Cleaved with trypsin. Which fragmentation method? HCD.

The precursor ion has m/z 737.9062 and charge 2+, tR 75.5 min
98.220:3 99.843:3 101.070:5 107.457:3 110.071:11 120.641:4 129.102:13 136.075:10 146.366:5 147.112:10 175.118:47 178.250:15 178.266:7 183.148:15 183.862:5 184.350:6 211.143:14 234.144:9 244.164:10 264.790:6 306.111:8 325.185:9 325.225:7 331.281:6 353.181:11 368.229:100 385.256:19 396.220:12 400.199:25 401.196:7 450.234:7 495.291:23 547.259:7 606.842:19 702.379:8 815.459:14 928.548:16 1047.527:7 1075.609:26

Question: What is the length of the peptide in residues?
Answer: Residue count: 13.

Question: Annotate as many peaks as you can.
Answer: 147.112 y1 | 244.164 y2 | 815.459 y8 | 928.548 y9 | 1075.609 y10 | 606.842 y11++ | 400.199 b3 | 547.259 b4 | 129.102 y1-H2O | 101.070 imm(Q) | 110.071 imm(H) | 136.075 imm(Y)

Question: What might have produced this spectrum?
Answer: VYHFIATQTLGPK
Chance of being right: 0.99

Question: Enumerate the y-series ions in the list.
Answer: y1, y2, y8, y9, y10 and y11.

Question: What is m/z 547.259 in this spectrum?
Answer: The peak at m/z 547.259 is b4: the first 4 residues (VYHF), charge 1+.

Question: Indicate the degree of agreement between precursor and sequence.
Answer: theoretical_mz=737.9063; error=-0.1 ppm.